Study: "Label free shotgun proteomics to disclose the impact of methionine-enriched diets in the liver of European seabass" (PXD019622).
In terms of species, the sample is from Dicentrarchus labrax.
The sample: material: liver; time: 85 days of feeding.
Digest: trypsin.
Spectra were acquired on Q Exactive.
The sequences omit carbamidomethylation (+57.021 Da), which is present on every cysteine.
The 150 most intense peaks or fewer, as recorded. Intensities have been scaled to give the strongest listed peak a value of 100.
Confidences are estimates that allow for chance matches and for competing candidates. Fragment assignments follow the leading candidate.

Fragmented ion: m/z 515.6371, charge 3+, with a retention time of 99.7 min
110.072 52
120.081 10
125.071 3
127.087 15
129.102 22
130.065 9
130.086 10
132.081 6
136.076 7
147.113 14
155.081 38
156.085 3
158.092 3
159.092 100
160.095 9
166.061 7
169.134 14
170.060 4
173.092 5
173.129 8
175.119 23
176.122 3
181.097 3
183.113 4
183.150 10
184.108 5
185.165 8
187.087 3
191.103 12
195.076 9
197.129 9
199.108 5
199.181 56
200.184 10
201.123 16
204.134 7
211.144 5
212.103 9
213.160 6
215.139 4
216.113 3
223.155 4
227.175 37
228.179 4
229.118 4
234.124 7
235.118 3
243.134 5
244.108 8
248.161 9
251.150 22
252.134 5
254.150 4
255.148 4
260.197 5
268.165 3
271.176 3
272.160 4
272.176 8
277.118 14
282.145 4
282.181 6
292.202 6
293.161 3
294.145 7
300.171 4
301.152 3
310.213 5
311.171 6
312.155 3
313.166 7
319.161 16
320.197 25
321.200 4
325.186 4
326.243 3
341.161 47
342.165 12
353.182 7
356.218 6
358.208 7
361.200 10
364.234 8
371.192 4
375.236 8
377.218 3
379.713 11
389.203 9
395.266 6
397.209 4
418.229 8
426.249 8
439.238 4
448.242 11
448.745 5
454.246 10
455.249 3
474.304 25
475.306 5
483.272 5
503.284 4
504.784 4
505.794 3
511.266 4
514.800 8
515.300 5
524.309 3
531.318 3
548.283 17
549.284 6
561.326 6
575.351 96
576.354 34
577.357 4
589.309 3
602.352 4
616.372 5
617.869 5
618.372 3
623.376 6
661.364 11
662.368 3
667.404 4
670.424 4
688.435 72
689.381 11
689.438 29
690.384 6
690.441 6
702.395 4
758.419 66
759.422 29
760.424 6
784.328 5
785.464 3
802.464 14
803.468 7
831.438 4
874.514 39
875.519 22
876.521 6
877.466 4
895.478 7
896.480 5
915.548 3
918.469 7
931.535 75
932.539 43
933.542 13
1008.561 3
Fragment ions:
H immonium 110.072
y_1-H2O+ 129.102
y_1-NH3+ 130.086
y_1+ 147.113
W immonium 159.092
W immonium isotope 160.095
a_2+ 184.108
b_2-NH3+ 195.076
b_2+ 212.103
y_2+ 248.161
internal-PLG 268.165
b_3-H2O+ 293.161
b_3-NH3+ 294.145
internal-PVL 310.213
b_3+ 311.171
internal-PLGG 325.186
internal-VLL 326.243
internal-LLH 364.234
y_7++ 379.713
y_8-H2O++ 439.238
y_8++ 448.242
y_8++ isotope 448.745
y_9++ 504.784
internal-PLGGW 511.266
y_5+ 548.283
y_5+ isotope 549.284
y_10++ 561.326
y_11++ 617.869
y_11++ isotope 618.372
y_6+ 661.364
y_6+ isotope 662.368
y_12++ 667.404
y_7+ 758.419
y_7+ isotope 759.422
y_7+ 2nd isotope 760.424
y_8-H2O+ 877.466
y_8+ 895.478
y_8+ isotope 896.480
y_9+ 1008.561
Match: NPVLLLHPLGGWTK, 99%
Modified residues: none; Chemical formula: C74H117N19O17; Precursor error: +1.3 ppm; Bonds covered: 10 of 13; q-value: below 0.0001; From protein: 3'-phosphoadenosine 5'-phosphosulfate synthase 2a (LOC127377632, A0A8C4HH16); Protein positions: 484-497; Order taken from the database: N1-P2, G10-W12